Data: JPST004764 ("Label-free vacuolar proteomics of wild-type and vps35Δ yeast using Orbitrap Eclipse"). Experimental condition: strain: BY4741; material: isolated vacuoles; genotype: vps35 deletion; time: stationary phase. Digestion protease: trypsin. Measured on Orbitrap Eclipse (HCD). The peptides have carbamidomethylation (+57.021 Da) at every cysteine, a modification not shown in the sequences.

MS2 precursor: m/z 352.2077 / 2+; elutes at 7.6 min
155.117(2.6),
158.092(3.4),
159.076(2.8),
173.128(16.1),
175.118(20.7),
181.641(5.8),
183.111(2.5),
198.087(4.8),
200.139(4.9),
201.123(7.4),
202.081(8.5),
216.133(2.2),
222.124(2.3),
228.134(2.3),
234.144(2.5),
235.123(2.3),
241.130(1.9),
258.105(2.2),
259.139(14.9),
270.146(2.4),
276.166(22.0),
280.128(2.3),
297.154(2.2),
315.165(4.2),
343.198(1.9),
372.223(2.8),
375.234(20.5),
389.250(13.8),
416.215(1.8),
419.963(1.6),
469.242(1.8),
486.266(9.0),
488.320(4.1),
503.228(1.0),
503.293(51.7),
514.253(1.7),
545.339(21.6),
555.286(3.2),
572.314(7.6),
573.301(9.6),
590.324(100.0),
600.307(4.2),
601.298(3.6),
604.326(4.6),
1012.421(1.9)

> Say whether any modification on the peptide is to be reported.
No, none to report.

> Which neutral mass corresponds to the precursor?
(m/z − 1.00728) × 2 = 702.401 Da.

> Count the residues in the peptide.
Length: 7 residues.

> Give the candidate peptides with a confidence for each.
1. GTGIVTR: 99%

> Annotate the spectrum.
158.092	y1-NH3
159.076	b2
175.118	y1
198.087	b3-H2O
259.139	y2-NH3
276.166	y2
375.234	y3
488.320	y4
545.339	y5

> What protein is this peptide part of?
Vacuolar protein sorting-associated protein 1 (VPS1, P21576), residues 58 to 64 (not unique: other genes encoding it, 1).

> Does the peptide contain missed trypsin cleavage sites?
It has none.

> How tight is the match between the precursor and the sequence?
The calculated value is m/z 352.2085, and the resulting error is -2.3 ppm.